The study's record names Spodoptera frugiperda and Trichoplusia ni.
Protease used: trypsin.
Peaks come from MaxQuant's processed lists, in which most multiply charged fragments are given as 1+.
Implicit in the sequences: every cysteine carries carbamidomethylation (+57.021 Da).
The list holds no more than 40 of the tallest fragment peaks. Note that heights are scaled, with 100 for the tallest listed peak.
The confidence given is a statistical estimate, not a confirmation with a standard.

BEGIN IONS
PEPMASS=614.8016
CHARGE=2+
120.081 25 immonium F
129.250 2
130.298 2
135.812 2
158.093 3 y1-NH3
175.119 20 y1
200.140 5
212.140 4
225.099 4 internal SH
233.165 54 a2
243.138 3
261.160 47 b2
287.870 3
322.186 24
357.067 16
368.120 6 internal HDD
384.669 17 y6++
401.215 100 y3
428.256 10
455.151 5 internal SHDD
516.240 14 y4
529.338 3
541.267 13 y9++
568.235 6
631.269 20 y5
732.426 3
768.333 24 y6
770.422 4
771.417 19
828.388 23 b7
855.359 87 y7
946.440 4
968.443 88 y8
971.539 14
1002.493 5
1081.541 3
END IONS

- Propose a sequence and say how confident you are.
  {"FLLSHDDPER": 0.99}

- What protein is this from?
  Ankyrin repeat domain-containing protein 17 isoform X1 (LOC118270146, A0A9R0ECA8, Spodoptera frugiperda), residues 92 to 101 (not unique: other genes encoding it, 2).